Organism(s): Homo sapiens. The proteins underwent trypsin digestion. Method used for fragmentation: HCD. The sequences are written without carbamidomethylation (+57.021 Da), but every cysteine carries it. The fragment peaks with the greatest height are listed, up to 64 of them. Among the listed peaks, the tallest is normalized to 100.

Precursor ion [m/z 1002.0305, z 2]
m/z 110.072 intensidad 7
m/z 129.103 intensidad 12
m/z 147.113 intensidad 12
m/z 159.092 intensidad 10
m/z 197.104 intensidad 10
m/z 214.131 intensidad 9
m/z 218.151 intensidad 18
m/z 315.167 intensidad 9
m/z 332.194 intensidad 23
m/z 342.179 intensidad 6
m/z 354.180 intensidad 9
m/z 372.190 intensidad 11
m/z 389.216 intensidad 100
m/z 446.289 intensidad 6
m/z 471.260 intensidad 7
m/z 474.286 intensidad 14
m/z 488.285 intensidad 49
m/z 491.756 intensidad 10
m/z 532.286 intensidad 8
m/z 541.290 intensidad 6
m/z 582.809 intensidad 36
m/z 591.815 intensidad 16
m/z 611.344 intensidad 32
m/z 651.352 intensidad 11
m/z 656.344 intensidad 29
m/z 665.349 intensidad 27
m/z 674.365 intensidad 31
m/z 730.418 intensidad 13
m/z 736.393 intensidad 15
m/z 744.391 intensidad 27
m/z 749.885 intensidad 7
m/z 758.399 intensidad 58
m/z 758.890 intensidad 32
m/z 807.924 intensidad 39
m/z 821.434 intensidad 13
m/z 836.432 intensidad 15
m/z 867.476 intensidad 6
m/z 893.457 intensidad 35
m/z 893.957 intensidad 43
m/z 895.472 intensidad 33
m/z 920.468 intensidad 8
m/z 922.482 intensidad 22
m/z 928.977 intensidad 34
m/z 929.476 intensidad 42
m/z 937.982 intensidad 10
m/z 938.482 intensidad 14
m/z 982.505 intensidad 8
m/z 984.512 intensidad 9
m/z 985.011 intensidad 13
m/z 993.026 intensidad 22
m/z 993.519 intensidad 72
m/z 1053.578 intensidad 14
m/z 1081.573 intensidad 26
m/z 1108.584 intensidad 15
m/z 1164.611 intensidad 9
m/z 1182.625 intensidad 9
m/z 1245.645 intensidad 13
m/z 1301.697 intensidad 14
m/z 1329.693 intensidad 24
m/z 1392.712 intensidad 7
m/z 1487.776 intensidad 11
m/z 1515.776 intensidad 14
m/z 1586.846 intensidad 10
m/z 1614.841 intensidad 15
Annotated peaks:
ion	m/z
y1+	147.113
y2+	218.151
y3+	332.194
y4+	389.216
y5+	488.285
y6+	674.365
y7+	821.434
y8+	922.482
y10+	1108.584
y11+	1245.645
y12+	1392.712
b2+	214.131
b4+	474.286
b5+	611.344
b7+	895.472
b8+	982.505
b8++	491.756
b9+	1081.573
b9++	541.290
b10+	1182.625
b10++	591.815
b11+	1329.693
b11++	665.349
b12+	1515.776
b13+	1614.841
b13++	807.924
b14++	836.432
b15++	893.457
b16++	928.977
y1-H2O+	129.103
y3-NH3+	315.167
y4-NH3+	372.190
y5-NH3+	471.260
b2-NH3+	197.104
b9-H2O++	532.286
b10-H2O+	1164.611
b10-H2O++	582.809
b11-H2O++	656.344
b16-NH3++	920.468
a4+	446.289
a7+	867.476
a9+	1053.578
a11+	1301.697
a12+	1487.776
a13+	1586.846
prec-H2O++	993.026
prec-NH3++	993.519
internal-VGNA	342.179
immonium H	110.072
immonium W	159.092
b15++ 13C	893.957
b16++ 13C	929.476
Proposed sequence: GRFLHFHSVTFWVGNAK, probability 99%
Formula: C96H135N27O21
Monoisotopic mass: 2002.0326 Da
Error: +6.9 ppm
Explained intensity: 83%
From protein: 4-hydroxyphenylpyruvate dioxygenase (HPD, P32754)
Order not shown by the fragments: G1-R2, F3-L4